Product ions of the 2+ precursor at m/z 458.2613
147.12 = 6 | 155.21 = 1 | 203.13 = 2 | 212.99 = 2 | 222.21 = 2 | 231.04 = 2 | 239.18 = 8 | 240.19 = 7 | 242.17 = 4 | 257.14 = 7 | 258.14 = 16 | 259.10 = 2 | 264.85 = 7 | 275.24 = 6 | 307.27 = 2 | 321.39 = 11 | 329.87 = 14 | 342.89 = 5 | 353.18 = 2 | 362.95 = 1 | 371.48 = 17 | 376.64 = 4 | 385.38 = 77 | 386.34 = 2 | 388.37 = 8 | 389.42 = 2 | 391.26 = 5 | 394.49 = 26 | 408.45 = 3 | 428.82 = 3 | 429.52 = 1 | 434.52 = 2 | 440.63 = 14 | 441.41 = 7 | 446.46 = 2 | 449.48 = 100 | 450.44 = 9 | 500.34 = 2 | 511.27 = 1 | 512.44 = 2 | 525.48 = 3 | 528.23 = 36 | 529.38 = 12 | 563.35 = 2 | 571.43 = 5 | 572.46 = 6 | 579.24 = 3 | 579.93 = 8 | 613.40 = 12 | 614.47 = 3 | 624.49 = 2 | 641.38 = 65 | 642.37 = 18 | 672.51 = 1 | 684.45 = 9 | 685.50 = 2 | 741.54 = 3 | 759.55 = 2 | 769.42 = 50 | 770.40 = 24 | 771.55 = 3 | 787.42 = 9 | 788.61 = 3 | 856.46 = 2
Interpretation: RSFHLQK (confident)
PTMs: none; Formula: C41H66N14O10; Calculated mass: 914.5086 Da; Mass error: -0.6 ppm; Explained intensity: 68%; Backbone bonds with an ion: 5 of 6; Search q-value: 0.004; Measured neutral mass: 914.508 Da; Residues the ladder does not order: S2-F3
Peak assignments:
147.12 y1
275.24 y2
388.37 y3
525.48 y4
759.55 y6
391.26 b3
528.23 b4
641.38 b5
321.39 b5^2
769.42 b6
385.38 b6^2
257.14 y2-18
258.14 y2-17
500.34 a4
613.40 a5
449.48 p-18^2
389.42 y3 iso1
529.38 b4 iso1
642.37 b5 iso1
770.40 b6 iso1

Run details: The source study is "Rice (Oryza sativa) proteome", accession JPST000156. Origin (species): Oryza sativa. Tryptic digests of cultured rice cell proteins, optionally fractionated by SCX or IEF; nanoLC-MS/MS on an LTQ Orbitrap hybrid ion trap-orbitrap. Sample conditions: material: undifferentiated cultured cells; extract: tryptic digest. The protein sample was treated with trypsin for digestion. The mass spectrometer used for acquisition was LTQ Orbitrap. Fragment m/z values are accurate only to about 0.5.